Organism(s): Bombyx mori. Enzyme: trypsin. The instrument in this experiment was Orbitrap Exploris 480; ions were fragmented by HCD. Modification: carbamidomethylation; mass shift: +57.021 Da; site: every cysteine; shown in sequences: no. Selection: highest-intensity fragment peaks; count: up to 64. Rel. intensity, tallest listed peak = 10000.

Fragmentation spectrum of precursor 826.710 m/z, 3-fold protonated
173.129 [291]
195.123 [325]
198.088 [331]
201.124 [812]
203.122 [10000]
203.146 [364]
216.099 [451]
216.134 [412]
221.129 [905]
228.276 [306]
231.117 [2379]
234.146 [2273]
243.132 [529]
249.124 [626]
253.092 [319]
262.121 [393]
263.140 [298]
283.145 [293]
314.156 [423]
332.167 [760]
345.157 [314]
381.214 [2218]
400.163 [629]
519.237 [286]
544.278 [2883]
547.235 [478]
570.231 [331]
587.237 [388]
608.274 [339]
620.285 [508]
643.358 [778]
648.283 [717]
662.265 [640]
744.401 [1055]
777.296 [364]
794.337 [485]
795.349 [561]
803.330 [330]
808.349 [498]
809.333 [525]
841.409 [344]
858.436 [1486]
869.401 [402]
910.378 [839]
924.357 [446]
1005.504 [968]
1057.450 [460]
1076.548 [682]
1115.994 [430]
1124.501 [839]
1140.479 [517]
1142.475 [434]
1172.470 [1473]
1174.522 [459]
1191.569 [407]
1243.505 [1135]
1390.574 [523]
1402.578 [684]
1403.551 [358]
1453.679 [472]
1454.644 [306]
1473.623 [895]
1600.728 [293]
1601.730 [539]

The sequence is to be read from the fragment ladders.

In neutral form, the 3+ precursor at m/z 826.710 has a mass of 2477.108 Da.

y ions, from the C-terminus, starting at water plus a proton (19.018):
y2 234.146: +215.128 = a gap (could be K + S, in either order)
y3 381.214: +147.068 = F
y4 544.278: +163.064 = Y
y5 643.358: +99.080 = V
y6 744.401: +101.043 = T
y7 858.436: +114.035 = N
y8 1005.504: +147.068 = F
y9 1076.548: +71.044 = A
y10 1191.569: +115.021 = D
y12 1453.679: +262.110 = a gap (could be D + F, in either order)
y13 1600.728: +147.049 = F
MH+ exceeds the last y ion by 877.39, corresponding to a gap, not read here

We read the b series from the N-terminus, starting from a proton (1.007):
b2 231.117: +230.110 = a gap (could be E + T, or M + V, in either order)
b3 332.167: +101.050 = T
b ion 1140.479: +808.312 = a gap, not read here
b ion 1402.578: +262.099 = a gap (could be D + F, or M + M, in either order)
b ion 1473.623: +71.045 = A

b 332.167 plus y 1600.728 differs from the neutral mass plus two protons by 546.23 = a gap, not read here
b 1140.479 plus y 1453.679 differs from the neutral mass plus two protons by 115.04 = D
b 1140.479 plus y 1191.569 differs from the neutral mass plus two protons by 147.07 = F

The steps fix [gap 230.110]T[gap 546.23]FDFDAFNTVYF[gap 215.128], where a mass stands for residues that they leave open.

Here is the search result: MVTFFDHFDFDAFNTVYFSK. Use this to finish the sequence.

MV weighs 230.109, for the gap of 230.110.
FFDH weighs 546.223, for the gap of 546.23.
SK weighs 215.127, for the gap of 215.128.
Its calculated mass is 2477.104 Da, and the precursor gives 2477.108.

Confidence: 99%
Ion assignments: 173.129 -> int. VT-CO, 198.088 -> int. NT-H2O, 201.124 -> int. VT, 203.122 -> a2+, 216.099 -> int. NT, 216.134 -> y2-H2O+, 221.129 -> int. TF-CO, 231.117 -> b2+, 234.146 -> y2+, 249.124 -> int. TF, 253.092 -> int. DH, 262.121 -> int. FN, 263.140 -> int. VY, 314.156 -> b3-H2O+, 332.167 -> b3+, 381.214 -> y3+, 400.163 -> int. FDH, 544.278 -> y4+, 547.235 -> int. FFDH, 643.358 -> y5+, 744.401 -> y6+, 841.409 -> y7-NH3+, 858.436 -> y7+, 869.401 -> y14++, 1005.504 -> y8+, 1076.548 -> y9+, 1115.994 -> y18-NH3++, 1124.501 -> y18++, 1140.479 -> b9+, 1191.569 -> y10+, 1402.578 -> b11+, 1453.679 -> y12+, 1473.623 -> b12+, 1600.728 -> y13+, 1601.730 -> y13+ isotope